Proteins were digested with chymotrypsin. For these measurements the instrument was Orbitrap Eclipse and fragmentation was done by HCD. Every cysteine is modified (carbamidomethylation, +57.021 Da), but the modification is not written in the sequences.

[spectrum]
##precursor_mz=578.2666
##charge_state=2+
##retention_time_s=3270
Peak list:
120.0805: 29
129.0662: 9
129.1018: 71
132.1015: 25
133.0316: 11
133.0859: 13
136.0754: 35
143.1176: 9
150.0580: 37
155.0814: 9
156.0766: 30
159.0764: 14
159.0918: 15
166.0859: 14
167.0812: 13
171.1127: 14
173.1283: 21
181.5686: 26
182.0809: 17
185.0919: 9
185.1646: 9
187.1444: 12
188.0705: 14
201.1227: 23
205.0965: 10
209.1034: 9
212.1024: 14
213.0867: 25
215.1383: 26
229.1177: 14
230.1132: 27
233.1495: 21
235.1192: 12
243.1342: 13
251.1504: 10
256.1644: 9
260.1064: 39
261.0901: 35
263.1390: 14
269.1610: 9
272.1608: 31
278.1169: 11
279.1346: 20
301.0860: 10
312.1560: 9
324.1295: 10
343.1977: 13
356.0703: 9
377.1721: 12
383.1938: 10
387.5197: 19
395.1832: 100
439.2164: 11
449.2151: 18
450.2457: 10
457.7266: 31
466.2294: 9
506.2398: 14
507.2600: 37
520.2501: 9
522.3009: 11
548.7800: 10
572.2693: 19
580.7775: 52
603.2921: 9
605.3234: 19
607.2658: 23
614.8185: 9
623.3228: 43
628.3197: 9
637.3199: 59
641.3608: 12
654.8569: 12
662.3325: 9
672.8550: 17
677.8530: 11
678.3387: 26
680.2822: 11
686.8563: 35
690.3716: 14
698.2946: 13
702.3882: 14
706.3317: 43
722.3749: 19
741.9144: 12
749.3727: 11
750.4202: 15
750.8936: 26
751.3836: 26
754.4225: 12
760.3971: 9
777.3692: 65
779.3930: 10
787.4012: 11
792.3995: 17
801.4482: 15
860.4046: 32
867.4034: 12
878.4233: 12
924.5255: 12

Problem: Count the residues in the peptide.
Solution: It contains 10 residues.

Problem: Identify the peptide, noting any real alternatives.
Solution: AWHPDVATQM
Reliability: very strong, 99%
Other contenders: none in contention

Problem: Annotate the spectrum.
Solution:
- y1, 150.0580
- Imm-W, 159.0918
- y2-H2O, 260.1064
- y2-NH3, 261.0901
- y2, 278.1169
- b3-H2O, 377.1721
- b3, 395.1832
- b5, 607.2658
- a6, 678.3387
- b6, 706.3317
- a7, 749.3727
- b7, 777.3692
- b8-H2O, 860.4046
- b8, 878.4233

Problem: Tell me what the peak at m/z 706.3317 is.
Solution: m/z 706.3317 is b6: the first 6 residues (AWHPDV), charge 1+.